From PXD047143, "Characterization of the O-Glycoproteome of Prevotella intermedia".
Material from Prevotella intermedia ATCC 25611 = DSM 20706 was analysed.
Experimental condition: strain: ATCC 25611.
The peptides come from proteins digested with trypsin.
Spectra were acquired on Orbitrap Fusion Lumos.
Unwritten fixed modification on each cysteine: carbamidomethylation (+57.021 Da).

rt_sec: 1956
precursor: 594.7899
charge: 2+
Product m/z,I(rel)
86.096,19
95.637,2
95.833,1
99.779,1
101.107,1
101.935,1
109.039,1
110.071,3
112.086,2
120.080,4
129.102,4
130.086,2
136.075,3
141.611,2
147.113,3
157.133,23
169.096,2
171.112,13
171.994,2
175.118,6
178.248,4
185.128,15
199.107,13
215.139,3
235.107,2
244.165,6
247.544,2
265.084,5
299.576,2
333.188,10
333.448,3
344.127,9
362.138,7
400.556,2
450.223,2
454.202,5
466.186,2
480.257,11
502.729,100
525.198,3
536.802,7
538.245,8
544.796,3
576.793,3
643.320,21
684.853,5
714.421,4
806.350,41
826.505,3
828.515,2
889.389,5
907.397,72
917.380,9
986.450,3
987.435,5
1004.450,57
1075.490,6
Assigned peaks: y1 (175.118); y3 (333.188); y4 (480.257); y5 (643.320); y6 (806.350); y7 (907.397); y7++ (454.202); y8 (1004.450); y8++ (502.729); y9 (1075.490); y9++ (538.245); b2 (185.128); y7-H2O (889.389); a2 (157.133); AP internal (169.096); PT-CO internal (171.112); PT internal (199.107); TM[Dioxidation] internal (265.084); PTM[Dioxidation]-H2O internal (344.127); PTM[Dioxidation] internal (362.138); PTM[Dioxidation]Y internal (525.198); L/I immonium (86.096); R-NH3 immonium (112.086); F immonium (120.080); Y immonium (136.075)
Sequence: IAPTM[Dioxidation]YFGTR
Probability: 0.90
Modified residues: dioxidation on M5
Precursor mass error: +0.6 ppm
Explained intensity: 83%
Bonds covered: 8 of 9
Observed mass: 1187.565 Da
Order not shown by the fragments: G8-T9